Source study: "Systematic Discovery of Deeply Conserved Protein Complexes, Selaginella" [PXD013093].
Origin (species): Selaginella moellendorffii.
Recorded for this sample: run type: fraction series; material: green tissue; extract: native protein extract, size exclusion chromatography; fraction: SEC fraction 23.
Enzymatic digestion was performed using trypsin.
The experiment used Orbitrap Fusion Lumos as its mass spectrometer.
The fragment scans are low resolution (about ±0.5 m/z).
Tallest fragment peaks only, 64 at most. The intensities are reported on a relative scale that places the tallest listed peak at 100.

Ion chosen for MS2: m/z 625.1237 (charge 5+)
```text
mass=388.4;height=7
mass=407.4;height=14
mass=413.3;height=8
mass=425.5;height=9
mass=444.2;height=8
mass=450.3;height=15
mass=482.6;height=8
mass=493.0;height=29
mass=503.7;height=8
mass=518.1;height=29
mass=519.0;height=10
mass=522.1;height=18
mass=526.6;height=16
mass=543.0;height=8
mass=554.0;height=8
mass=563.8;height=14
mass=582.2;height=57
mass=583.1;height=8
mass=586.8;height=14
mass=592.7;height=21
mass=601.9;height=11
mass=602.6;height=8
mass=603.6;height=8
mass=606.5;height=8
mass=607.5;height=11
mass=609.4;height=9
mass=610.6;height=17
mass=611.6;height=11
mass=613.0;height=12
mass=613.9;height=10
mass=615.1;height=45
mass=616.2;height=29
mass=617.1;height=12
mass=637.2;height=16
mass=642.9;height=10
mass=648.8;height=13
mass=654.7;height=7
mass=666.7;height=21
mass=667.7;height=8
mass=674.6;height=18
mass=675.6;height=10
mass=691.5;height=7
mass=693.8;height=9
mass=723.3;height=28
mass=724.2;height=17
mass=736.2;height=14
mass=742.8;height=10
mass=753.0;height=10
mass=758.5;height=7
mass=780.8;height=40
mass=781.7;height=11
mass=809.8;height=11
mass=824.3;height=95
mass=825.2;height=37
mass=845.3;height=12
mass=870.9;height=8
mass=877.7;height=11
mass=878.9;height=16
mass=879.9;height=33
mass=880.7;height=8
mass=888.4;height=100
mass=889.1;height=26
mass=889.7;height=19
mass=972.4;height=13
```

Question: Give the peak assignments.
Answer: y13++ 780.8, y14++ +S 824.3, y15++ +Q 888.4, b9++ 482.6, b10++ +A 518.1, b11++ +Q 582.2, b13++ +GQ 674.6

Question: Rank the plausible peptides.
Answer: IM[Oxidation]IHQPLGGAQGQQSDIEIQANEILHHK 0.99

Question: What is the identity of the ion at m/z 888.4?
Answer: The annotation at m/z 888.4 is y15++, which stands for the last 15 residues (QSDIEIQANEILHHK), charge 2+.